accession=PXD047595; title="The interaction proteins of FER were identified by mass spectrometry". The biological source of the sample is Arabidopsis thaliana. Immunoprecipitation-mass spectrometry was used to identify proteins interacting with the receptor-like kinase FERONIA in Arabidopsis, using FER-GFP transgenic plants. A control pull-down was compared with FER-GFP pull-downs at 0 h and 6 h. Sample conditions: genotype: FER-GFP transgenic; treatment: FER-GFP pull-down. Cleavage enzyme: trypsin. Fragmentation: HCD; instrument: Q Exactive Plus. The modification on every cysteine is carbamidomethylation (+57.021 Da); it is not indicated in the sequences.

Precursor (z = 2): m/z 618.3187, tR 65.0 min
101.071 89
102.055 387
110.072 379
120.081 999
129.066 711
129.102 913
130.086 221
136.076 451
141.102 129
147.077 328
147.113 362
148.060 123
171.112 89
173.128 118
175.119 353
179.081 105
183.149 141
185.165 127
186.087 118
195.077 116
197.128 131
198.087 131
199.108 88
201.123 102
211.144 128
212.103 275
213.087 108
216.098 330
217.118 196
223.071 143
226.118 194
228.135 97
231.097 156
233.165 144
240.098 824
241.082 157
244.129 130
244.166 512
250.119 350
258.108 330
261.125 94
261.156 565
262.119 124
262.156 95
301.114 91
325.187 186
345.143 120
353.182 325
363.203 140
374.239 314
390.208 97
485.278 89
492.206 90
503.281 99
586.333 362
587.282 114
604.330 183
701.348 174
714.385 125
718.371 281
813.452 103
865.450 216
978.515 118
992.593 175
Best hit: EQLFNTEINK 99%
Mods: none; Error: +2.8 ppm; Share of listed intensity explained: 44%; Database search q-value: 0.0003; Protein's organism: Arabidopsis thaliana; Precursor neutral mass: 1234.623 Da
Labelled peaks:
101.071 89 Imm-Q
102.055 387 a(1)+
110.072 379 ?
120.081 999 Imm-F
129.066 711 ?
129.102 913 y(1)-H2O+
130.086 221 y(1)-NH3+
136.076 451 ?
141.102 129 ?
147.077 328 ?
147.113 362 y(1)+
148.060 123 ?
171.112 89 ?
173.128 118 ?
175.119 353 ?
179.081 105 ?
183.149 141 ?
185.165 127 ?
186.087 118 ?
195.077 116 ?
197.128 131 ?
198.087 131 ?
199.108 88 ?
201.123 102 ?
211.144 128 ?
212.103 275 ?
213.087 108 ?
216.098 330 ?
217.118 196 ?
223.071 143 ?
226.118 194 ?
228.135 97 ?
231.097 156 ?
233.165 144 ?
240.098 824 b(2)-H2O+
241.082 157 b(2)-NH3+
244.129 130 y(2)-NH3+
244.166 512 ?
250.119 350 ?
258.108 330 b(2)+
261.125 94 ?
261.156 565 y(2)+
262.119 124 ?
262.156 95 ?
301.114 91 ?
325.187 186 ?
345.143 120 internal NTE
353.182 325 b(3)-H2O+
363.203 140 ?
374.239 314 y(3)+
390.208 97 ?
485.278 89 ?
492.206 90 internal FNTE
503.281 99 y(4)+
586.333 362 ?
587.282 114 ?
604.330 183 y(5)+
701.348 174 y(6)-NH3+
714.385 125 ?
718.371 281 y(6)+
813.452 103 ?
865.450 216 ?
978.515 118 y(8)+
992.593 175 ?